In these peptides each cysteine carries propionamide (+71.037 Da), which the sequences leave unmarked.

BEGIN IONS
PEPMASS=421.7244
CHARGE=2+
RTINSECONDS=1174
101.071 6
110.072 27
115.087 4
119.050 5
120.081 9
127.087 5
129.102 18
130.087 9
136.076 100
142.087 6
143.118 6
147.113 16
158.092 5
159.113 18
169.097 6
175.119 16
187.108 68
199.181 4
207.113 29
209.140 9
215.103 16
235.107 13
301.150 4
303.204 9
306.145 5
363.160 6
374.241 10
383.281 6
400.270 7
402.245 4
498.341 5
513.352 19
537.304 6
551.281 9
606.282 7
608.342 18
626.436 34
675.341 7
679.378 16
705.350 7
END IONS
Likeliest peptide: YAAYAGVK
Conf.: 0.99
Close rivals: nothing close
Mods: none | Molecular formula: C40H59N9O11 | Monoisotopic mass: 841.4334 Da | Precursor mass error: +1.0 ppm | Share of listed intensity explained: 43% | Backbone bonds with an ion: 6 of 7 | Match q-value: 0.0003 | Observed mass: 841.434 Da
Fragment matches:
| m/z | ion |
|---|---|
| 136.076 | Imm-Y |
| 207.113 | a(2) |
| 608.342 | y(6) |
| 129.102 | y(1)-H2O |
| 147.113 | y(1) |
| 679.378 | y(7) |
| 235.107 | b(2) |
| 374.241 | y(4) |
| 303.204 | y(3) |
| 130.087 | y(1)-NH3 |
| 537.304 | y(5) |
| 306.145 | b(3) |

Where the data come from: Cleavage enzyme: trypsin. Which instrument? Q Exactive.